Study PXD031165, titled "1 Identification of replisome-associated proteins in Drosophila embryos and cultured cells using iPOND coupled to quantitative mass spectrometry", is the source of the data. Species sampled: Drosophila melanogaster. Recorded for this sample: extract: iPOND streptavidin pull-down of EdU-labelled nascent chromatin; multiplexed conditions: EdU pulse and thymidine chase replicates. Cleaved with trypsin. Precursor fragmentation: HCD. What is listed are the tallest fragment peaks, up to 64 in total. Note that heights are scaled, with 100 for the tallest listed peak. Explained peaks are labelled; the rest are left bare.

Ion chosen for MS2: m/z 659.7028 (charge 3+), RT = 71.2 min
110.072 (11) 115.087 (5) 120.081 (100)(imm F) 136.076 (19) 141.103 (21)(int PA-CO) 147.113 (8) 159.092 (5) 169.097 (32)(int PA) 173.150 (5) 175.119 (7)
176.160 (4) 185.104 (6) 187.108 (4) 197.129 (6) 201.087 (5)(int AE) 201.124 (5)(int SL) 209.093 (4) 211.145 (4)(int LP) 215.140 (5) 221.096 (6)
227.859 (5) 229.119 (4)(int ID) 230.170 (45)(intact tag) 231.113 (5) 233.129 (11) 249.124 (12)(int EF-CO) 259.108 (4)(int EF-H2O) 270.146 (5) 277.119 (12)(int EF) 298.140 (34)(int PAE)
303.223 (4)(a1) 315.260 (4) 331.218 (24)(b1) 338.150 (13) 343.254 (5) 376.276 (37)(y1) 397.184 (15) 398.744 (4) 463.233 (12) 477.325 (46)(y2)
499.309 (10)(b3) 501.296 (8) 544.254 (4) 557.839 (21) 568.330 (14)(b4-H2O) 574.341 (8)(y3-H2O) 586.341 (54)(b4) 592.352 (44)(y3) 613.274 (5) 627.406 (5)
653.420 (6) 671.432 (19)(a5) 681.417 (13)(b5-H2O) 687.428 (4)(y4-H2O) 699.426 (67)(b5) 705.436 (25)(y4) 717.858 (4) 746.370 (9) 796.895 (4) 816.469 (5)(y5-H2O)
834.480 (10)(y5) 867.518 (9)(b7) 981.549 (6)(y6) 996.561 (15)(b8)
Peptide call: (tmt)-TPASLPAEFEIDTK(tmt) (very high, 99%)
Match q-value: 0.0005 | Observed mass: 1976.087 Da | Order taken from the database: P2-A3, P6-A7